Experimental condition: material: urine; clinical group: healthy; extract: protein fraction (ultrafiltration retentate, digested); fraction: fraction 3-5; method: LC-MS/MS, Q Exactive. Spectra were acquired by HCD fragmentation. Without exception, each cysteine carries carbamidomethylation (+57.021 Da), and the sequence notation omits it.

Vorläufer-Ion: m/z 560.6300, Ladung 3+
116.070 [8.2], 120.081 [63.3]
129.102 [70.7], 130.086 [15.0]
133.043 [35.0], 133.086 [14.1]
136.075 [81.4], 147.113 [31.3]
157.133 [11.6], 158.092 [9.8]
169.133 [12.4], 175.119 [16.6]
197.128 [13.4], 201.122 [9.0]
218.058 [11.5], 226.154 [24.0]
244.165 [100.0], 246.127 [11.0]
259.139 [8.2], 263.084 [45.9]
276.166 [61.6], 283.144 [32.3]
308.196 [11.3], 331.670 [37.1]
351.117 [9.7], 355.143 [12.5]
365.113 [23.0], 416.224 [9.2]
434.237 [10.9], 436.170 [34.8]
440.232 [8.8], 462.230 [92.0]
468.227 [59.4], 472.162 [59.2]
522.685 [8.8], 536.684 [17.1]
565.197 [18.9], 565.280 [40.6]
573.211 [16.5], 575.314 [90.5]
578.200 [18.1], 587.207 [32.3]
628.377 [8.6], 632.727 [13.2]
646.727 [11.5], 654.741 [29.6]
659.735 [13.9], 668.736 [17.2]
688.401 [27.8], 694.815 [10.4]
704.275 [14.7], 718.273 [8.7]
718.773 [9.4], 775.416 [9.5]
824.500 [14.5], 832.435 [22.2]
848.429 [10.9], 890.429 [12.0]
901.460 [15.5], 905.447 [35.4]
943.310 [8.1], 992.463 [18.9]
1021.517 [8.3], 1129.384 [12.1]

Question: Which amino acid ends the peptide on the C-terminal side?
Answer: Arginine (R)

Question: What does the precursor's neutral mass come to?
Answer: It comes to 1678.868 Da, via (m/z − 1.00728) × 3.

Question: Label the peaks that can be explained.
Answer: a1 133.04 | y1-NH3 158.09 | y1 175.12 | y2-NH3 259.14 | y2 276.17 | int(PPL) 308.20 | b3 355.14 | a4 440.23 | y4 462.23 | b4 468.23 | b5 565.28 | y5 575.31 | y6 688.40 | b7 775.42 | b8 832.44 | y7 848.43 | y8 905.45 | b9 992.46

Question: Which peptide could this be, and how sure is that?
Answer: CPPLPPLGCLLGETR
How sure: strong, 90%

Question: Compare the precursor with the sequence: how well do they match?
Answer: Since the calculated m/z is 560.6251, the error works out to +8.7 ppm.